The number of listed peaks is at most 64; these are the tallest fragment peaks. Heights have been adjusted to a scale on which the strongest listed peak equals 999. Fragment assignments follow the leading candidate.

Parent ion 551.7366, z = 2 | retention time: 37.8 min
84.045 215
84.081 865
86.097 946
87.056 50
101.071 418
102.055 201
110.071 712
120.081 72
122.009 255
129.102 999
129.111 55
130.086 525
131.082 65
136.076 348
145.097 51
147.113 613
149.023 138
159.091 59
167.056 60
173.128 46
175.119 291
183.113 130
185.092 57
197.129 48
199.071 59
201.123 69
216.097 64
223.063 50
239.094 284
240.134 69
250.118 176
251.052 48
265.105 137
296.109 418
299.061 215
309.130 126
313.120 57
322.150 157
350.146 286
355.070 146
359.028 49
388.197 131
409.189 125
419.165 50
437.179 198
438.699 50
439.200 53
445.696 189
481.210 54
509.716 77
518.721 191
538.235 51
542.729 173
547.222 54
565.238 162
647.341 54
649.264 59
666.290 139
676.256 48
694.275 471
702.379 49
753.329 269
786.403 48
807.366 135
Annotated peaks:
147.113 → y1
296.109 → y2
409.189 → y3
538.235 → y4
666.290 → y5
753.329 → y6
445.696 → y7++
350.146 → b3
437.179 → b4
565.238 → b5
694.275 → b6
807.366 → b7
129.102 → y1-H2O
130.086 → y1-NH3
649.264 → y5-NH3
419.165 → b4-H2O
547.222 → b5-H2O
676.256 → b6-H2O
84.045 → a1
185.092 → a2
322.150 → a3
542.729 → p-H2O++
216.097 → int(SQ)
84.081 → imm(K-NH3)
86.097 → imm(L/I)
101.071 → imm(Q)
102.055 → imm(E)
110.071 → imm(H)
Best match: [Gln->pyro-Glu]-QTHSQELC[Methylthio]K (near certain, 99%)
Molecular formula: C44H71N13O16S2; Calculated monoisotopic mass: 1101.4583 Da; Share of listed intensity explained: 69%; Order not fixed by the main ion series: Q1-T2

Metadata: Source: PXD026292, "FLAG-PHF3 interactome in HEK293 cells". Sample species: Homo sapiens. Sample details: strain: HEK293T; material: cells (anti-FLAG immunoprecipitate); treatment: empty vector control; time: 48 h after transfection; extract: glycine eluate, trypsin digest. Digest: trypsin. Spectra were acquired by HCD fragmentation; the instrument was Q Exactive.